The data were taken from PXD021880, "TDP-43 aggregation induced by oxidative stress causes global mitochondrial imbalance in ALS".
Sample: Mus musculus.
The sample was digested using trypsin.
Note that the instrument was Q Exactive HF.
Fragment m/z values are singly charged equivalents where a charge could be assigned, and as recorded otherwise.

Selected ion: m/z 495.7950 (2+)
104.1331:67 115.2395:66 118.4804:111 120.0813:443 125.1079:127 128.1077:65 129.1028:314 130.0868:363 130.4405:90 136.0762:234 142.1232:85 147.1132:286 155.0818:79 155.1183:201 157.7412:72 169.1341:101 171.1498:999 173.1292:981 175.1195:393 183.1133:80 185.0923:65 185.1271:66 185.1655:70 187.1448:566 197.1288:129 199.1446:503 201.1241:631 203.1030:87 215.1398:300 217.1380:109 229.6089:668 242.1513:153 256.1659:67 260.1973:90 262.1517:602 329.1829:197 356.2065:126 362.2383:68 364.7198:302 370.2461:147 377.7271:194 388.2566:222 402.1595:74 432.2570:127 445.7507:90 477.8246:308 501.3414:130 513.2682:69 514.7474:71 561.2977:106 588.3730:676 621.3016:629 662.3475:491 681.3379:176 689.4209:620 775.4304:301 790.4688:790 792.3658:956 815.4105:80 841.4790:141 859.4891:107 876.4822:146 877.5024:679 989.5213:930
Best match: LSTTSLQLK
Conf.: very strong
PTMs: none | Elemental formula: C43H79N11O15 | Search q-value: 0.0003 | Protein match: DNA-directed RNA polymerase I subunit RPA43 (Polr1f, Q78WZ7) | Taxon: Mus musculus
Fragment annotation:
* 129.1028 = y1-18
* 130.0868 = y1-17
* 147.1132 = y1
* 173.1292 = a2
* 183.1133 = b2-18
* 201.1241 = b2
* 260.1973 = y2
* 329.1829 = int SLQ
* 370.2461 = y3-18
* 388.2566 = y3
* 501.3414 = y4
* 588.3730 = y5
* 689.4209 = y6
* 790.4688 = y7
* 859.4891 = y8-18
* 877.5024 = y8